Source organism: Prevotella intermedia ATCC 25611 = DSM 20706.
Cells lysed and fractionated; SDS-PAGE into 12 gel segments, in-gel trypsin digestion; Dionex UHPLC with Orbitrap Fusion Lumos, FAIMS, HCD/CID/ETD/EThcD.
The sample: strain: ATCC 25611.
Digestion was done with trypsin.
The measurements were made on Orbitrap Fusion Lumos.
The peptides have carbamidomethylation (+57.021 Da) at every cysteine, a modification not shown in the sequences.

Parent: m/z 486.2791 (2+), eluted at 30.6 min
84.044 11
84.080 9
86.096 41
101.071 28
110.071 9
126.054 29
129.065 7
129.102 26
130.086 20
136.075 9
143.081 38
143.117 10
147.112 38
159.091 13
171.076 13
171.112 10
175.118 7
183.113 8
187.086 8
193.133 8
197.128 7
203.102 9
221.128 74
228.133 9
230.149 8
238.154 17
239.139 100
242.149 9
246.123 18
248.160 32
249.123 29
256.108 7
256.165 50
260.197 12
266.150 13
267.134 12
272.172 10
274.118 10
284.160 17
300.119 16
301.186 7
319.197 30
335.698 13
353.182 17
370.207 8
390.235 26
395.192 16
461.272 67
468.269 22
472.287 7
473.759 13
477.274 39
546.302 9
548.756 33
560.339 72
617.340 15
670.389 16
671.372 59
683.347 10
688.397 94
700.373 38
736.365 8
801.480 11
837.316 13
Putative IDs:
  [Acetyl]-QIQVAAATK (medium)
Observed mass: 970.544 Da
Annotated peaks:
mz,ion
688.397,y7+
560.339,y6+
461.272,y5+
671.372,y7-NH3+
256.165,a2+
86.096,Imm-L/I
477.274,p-H2O++
143.081,a1+
147.112,y1+
248.160,y2+
319.197,y3+
101.071,Imm-Q
390.235,y4+
129.102,y1-H2O+
130.086,y1-NH3+
284.160,b2+
670.389,y7-H2O+
395.192,b3-NH3+
335.698,y7-H2O++
171.076,b1+
266.150,b2-H2O+
267.134,b2-NH3+
84.044,Imm-Q-NH3
801.480,y8+
143.117,int VA-CO
171.112,int VA
242.149,int IQ
84.080,Imm-K-NH3
228.133,int QV
370.207,int QVAA
230.149,y2-H2O+
301.186,y3-H2O+